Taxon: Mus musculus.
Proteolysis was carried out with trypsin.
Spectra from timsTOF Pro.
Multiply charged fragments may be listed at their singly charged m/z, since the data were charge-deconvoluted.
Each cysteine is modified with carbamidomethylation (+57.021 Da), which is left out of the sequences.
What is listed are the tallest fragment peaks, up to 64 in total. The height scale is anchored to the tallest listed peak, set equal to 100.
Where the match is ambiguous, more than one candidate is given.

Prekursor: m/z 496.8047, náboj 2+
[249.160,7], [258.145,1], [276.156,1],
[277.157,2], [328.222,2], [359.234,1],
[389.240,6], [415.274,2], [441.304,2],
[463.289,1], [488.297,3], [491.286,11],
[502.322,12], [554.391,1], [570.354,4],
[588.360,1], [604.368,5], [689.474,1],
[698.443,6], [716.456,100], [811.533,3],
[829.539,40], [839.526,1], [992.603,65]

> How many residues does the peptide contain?
It has 7 residues.

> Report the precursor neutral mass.
(m/z − 1.00728) × 2 = 991.595 Da.

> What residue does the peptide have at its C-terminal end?
K (lysine).

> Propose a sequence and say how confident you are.
* YLK(+86.04)IIEK [90%]

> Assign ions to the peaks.
a2+: 249.160
y2-H2O+: 258.145
y2+: 276.156
b2+: 277.157
int. LK(+86.04): 328.222
b5++: 359.234
y3+: 389.240
y6++: 415.274
int. LK(+86.04)I: 441.304
a3+: 463.289
prec-NH3++: 488.297
b3+: 491.286
y4+: 502.322
int. LK(+86.04)II: 554.391
int. K(+86.04)IIE: 570.354
b4+: 604.368
y5-H2O+: 698.443
y5+: 716.456
y6-H2O+: 811.533
y6+: 829.539
prec+: 992.603

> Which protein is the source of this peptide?
AP-1 complex subunit mu-1 (Ap1m1, P35585), residues 394 to 400.